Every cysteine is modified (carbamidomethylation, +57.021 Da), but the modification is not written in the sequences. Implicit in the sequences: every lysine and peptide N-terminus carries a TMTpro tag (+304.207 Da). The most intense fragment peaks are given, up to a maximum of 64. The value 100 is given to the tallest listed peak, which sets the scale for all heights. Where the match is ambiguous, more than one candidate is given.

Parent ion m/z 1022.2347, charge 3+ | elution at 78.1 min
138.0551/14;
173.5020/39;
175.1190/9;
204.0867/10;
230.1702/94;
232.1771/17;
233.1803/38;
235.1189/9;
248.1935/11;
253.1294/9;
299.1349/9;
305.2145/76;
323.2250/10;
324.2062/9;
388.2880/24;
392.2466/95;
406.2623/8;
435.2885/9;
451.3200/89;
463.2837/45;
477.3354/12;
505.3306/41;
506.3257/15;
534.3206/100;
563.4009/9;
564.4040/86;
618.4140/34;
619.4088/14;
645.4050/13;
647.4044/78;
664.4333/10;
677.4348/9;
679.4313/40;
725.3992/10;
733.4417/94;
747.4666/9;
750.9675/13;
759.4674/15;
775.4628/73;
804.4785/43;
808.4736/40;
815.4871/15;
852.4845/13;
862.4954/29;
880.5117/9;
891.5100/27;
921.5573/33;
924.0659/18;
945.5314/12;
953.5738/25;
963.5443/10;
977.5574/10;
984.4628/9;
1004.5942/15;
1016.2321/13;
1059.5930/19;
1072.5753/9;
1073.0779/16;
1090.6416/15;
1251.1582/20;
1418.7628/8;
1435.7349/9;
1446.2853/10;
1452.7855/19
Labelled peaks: y(1) +K at 451.3200; y(2) +L at 564.4040; y(3) +D at 679.4313; y(4) +E at 808.4736; y(5) +L at 921.5573; y(6)(2+) +K at 677.4348; y(7)(2+) +F at 750.9675; y(8)(2+) +E at 815.4871; b(1) +S at 392.2466; b(2) +A at 463.2837; b(3) +A at 534.3206; b(4) +L at 647.4044; b(5) +Q at 775.4628; b(6) +S at 862.4954; b(7) +T at 963.5443; b(11) at 1435.7349; b(14)(2+) +EFK at 1072.5753; b(17)(2+) +LED at 1251.1582; b(7)-H2O at 945.5314; a(2) at 435.2885; a(3) at 506.3257; a(4) at 619.4088; a(5) at 747.4666; precursor-H2O(3+) at 1016.2321; intact tag at 305.2145; b(14)(2+) 13C at 1073.0779
ID: SAALQSTQSQEEFKLEDLK
How sure: firm
Lower-ranked matches: none
PTMs: only the fixed ones | Chemical formula: C116[13C]21H225N27[15N]6O44 | Intensity explained: 55% | Backbone bonds with an ion: 15 of 18 | Order not shown by the fragments: Q8-E11

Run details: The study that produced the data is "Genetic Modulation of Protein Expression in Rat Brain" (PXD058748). Organism(s): Rattus norvegicus. Recorded for this sample: material: whole brain. Peptides were produced with trypsin as the protease. Spectra were acquired by HCD fragmentation; the instrument was Orbitrap Fusion.